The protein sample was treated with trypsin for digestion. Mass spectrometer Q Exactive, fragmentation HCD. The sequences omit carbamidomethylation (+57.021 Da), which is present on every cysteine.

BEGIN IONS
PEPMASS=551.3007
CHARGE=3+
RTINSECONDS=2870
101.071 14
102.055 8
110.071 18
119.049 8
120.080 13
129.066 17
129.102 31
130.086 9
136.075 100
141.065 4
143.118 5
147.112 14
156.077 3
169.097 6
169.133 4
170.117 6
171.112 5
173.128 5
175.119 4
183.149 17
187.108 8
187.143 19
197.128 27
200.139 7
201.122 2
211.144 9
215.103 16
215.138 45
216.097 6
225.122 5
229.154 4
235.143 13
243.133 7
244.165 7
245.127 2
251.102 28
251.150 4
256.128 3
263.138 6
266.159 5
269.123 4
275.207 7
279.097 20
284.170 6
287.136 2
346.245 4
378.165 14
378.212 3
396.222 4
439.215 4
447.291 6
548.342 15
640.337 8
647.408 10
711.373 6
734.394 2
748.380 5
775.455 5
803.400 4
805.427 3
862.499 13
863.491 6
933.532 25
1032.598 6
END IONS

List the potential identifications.
EIVDYVASQVTTAKK, probability 99%

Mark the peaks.
ion	m/z
Y immonium	136.08
a2	215.14
y1-H2O	129.10
int(DY-CO)	251.10
y9	933.53
int(DY)	279.10
int(VD)	215.10
y5	548.34
y1	147.11
int(VDY)	378.17
Q immonium	101.07
y8	862.50
int(YV-CO)	235.14
y6	647.41
y1-NH3	130.09
a1	102.06
int(VD-CO)	187.11
y2	275.21
b2	243.13
int(AK)	200.14
int(YV)	263.14
int(SQ)	216.10
y4	447.29
y10	1032.60
int(VA-CO)	143.12
b2-H2O	225.12
int(VA)	171.11
int(VT-CO)	173.13
y5-NH3++	266.16
y7	775.46
int(ASQ-H2O)	269.12
b4-H2O	439.22
y3	346.25
int(VT)	201.12
int(ASQ)	287.14

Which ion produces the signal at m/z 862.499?
The annotation at m/z 862.499 is y8, which stands for the last 8 residues (SQVTTAKK), charge 1+.

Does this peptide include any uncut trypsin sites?
Count: 1. Location: after K14.